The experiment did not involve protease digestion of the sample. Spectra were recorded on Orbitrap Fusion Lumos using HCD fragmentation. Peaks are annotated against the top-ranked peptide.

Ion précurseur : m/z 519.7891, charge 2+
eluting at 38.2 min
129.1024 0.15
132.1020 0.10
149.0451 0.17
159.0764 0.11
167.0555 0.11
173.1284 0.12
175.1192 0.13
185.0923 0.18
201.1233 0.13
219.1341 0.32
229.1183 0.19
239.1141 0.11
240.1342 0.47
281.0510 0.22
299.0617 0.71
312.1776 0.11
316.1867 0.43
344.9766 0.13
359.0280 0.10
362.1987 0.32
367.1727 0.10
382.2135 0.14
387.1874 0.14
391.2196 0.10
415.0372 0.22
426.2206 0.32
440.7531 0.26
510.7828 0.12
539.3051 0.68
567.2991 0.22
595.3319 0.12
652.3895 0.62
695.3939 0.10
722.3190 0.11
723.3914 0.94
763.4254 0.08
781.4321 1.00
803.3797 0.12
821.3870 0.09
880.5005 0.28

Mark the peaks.
781.4321 is y6, 539.3051 is y4, 652.3895 is y5, 240.1342 is b3-H2O, 426.2206 is y3, 880.5005 is y7, 440.7531 is y7²⁺, 229.1183 is internal-VE, 382.2135 is y6-H2O²⁺, 387.1874 is b4, 175.1192 is y1, 201.1233 is internal-TV, 510.7828 is parent-H2O²⁺, 173.1284 is internal-TV-CO, 159.0764 is b2, 312.1776 is y2, 391.2196 is y6²⁺, 763.4254 is y6-H2O

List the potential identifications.
GTVEILNHR - near certain

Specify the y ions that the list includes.
y1, y2, y3, y4, y5, y6 and y7.